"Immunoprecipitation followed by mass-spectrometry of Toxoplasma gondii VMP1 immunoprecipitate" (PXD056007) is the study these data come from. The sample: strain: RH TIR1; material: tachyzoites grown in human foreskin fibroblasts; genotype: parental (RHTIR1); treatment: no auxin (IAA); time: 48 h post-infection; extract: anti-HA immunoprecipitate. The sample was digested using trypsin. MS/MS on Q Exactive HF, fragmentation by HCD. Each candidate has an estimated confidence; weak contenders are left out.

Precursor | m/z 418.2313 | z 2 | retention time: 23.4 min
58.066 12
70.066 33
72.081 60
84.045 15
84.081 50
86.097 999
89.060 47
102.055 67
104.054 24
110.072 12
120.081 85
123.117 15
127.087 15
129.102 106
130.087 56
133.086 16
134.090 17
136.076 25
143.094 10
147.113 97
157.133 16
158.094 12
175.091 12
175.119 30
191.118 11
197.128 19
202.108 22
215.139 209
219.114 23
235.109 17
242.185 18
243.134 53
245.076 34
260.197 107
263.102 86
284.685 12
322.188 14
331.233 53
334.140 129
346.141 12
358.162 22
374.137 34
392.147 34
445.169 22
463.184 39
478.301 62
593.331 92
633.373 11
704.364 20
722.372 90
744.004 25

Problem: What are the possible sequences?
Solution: LEDFALK
Confidence: 99%

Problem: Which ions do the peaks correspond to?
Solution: [(84.05, "imm E-H2O"), (84.08, "imm K-NH3"), (86.10, "imm L/I"), (102.06, "imm E"), (120.08, "imm F"), (129.10, "y1-H2O"), (130.09, "y1-NH3"), (147.11, "y1"), (191.12, "FA-CO internal"), (215.14, "a2"), (219.11, "FA internal"), (235.11, "DF-CO internal"), (242.19, "y2-H2O"), (243.13, "b2"), (245.08, "ED internal"), (260.20, "y2"), (263.10, "DF internal"), (331.23, "y3"), (334.14, "DFA internal"), (358.16, "b3"), (374.14, "EDF-H2O internal"), (392.15, "EDF internal"), (463.18, "EDFA internal"), (478.30, "y4"), (593.33, "y5"), (704.36, "y6-H2O"), (722.37, "y6")]